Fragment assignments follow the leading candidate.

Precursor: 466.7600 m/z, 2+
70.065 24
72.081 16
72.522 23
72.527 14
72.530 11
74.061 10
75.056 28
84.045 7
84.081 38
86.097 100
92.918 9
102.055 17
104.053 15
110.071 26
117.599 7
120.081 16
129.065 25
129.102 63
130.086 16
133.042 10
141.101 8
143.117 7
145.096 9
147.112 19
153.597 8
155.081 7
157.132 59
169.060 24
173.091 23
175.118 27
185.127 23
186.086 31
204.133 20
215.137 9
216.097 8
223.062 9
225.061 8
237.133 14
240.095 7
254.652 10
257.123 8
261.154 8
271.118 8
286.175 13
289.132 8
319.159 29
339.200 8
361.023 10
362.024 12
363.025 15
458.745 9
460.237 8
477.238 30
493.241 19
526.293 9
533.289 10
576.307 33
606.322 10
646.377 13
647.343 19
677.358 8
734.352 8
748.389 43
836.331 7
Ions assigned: {"72.081": "V immonium", "74.061": "T immonium", "86.097": "L/I immonium", "157.132": "a2", "175.118": "y1", "185.127": "b2", "286.175": "b3", "339.200": "b4-H2O", "477.238": "y4", "576.307": "y5", "647.343": "y6", "748.389": "y7"}
Proposed sequence: ALTAVSNTR
Confidence: 99%
Lower-ranked matches: none
Calculated mass: 931.5087 Da
Precursor mass error: -3.5 ppm
Matched intensity: 33%
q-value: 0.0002
Residues the ladder does not order: A1-L2, S6-T8
Apparently also in the isolation window: GQAAITNMK, charge 2, m/z 467.24; its peaks: y1 147.112, b2 186.086, b3 257.123, y4 493.241, y5 606.322, y6 677.358

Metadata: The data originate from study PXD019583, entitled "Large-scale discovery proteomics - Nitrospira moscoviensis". The sample was obtained from Nitrospira moscoviensis. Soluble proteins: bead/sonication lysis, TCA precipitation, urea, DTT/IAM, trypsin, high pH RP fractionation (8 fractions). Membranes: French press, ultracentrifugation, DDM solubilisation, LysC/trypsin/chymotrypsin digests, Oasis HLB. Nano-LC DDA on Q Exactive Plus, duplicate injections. Conditions of this sample: run type: fraction series; strain: M-1; genome: NZ_CP011801.1; material: cells; medium: NOB mineral salts medium with nitrite; setting: membrane bioreactor, steady state; extract: soluble protein fraction, high pH reversed-phase fractionated; fraction: high pH fraction 2. Enzyme: trypsin.